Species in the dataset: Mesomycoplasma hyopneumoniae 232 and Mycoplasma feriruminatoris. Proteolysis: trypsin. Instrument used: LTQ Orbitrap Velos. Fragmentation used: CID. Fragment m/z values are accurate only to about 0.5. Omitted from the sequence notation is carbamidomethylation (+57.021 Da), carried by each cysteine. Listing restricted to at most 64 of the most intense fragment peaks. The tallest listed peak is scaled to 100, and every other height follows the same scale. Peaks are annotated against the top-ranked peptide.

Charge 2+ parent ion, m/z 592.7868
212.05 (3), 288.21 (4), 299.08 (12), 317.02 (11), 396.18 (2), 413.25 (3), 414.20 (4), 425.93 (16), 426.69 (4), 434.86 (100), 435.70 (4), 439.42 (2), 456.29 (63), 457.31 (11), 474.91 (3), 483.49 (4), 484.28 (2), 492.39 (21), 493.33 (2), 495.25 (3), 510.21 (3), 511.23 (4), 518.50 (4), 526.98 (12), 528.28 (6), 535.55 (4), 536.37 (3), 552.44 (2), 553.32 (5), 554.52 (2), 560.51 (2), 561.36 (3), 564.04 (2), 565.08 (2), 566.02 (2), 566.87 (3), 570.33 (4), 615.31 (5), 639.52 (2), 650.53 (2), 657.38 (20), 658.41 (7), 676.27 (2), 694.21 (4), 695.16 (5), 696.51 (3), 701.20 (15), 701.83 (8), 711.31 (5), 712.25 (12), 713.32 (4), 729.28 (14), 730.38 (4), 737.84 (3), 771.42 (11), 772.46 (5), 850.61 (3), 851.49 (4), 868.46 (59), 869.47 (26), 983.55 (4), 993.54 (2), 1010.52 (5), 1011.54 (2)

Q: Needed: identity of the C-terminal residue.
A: Arginine (R)

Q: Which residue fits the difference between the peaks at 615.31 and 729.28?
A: A gap of 113.97 fits asparagine (N), residue mass 114.04.

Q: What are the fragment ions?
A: 288.21 is y2, 299.08 is b4-18, 317.02 is b4, 396.18 is b5-18, 414.20 is b5, 425.93 is y8-18^2+, 434.86 is y8^2+, 456.29 is y4, 457.31 is y4 isotope, 492.39 is y9^2+, 510.21 is b6-18, 511.23 is b6-17, 526.98 is y10-18^2+, 528.28 is b6, 553.32 is y5-17, 570.33 is y5, 615.31 is b7, 657.38 is y6, 658.41 is y6 isotope, 701.20 is a8, 711.31 is b8-18, 712.25 is b8-17, 713.32 is b8-17 isotope, 729.28 is b8, 730.38 is b8 isotope, 771.42 is y7, 772.46 is y7 isotope, 851.49 is y8-17, 868.46 is y8, 869.47 is y8 isotope, 983.55 is y9, 1010.52 is b11, 1011.54 is b11 isotope

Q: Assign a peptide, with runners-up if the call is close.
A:
1. GGSDPNSNPALR (almost certain, 99%)

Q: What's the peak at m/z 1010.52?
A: That's b11 at m/z 1010.52, in other words the first 11 residues (GGSDPNSNPAL), charge 1+.

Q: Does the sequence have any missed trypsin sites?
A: None.

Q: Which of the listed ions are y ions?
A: y2, y4, y5, y6, y7, y8 and y9.